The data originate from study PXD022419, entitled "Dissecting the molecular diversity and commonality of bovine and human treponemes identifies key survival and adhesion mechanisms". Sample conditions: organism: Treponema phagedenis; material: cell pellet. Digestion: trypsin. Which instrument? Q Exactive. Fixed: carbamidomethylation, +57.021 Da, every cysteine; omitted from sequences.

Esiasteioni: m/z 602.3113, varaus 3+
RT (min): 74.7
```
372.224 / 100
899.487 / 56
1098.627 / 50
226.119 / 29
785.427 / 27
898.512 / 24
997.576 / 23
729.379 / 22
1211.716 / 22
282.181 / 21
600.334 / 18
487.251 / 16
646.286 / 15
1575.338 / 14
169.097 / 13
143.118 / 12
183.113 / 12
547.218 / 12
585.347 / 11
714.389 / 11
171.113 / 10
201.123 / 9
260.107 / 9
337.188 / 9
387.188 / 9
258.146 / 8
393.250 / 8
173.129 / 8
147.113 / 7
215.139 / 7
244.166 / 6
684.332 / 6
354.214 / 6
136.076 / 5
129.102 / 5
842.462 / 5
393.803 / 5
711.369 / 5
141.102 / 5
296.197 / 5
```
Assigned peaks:
129.102	y1-H2O
143.118	int(GL-CO)
147.113	y1
171.113	int(GL)
226.119	int(PQ)
258.146	y2-NH3
260.107	b2
354.214	y3-H2O
372.224	y3
387.188	int(TGLD)
487.251	y4
600.334	y5
646.286	b6
711.369	y6-H2O
729.379	y6
842.462	y7
899.487	y8
Leading candidate: VCTGLDFLGLEIDPQK
Match probability: 99%
Modified residues: only the fixed ones | Elemental formula: C80H129N19O26S | Calculated monoisotopic mass: 1803.9077 Da | Mass error: +2.4 ppm | Share of listed intensity explained: 52% | Bond coverage: 9 of 15 | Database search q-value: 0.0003 | From protein: Acetate kinase (ackA, A0A0B7H073) | Location: 342-357 | Observed mass: 1803.912 Da | Order not fixed by the main ion series: V1-C2, T3-D6, F7-L8, P14-Q15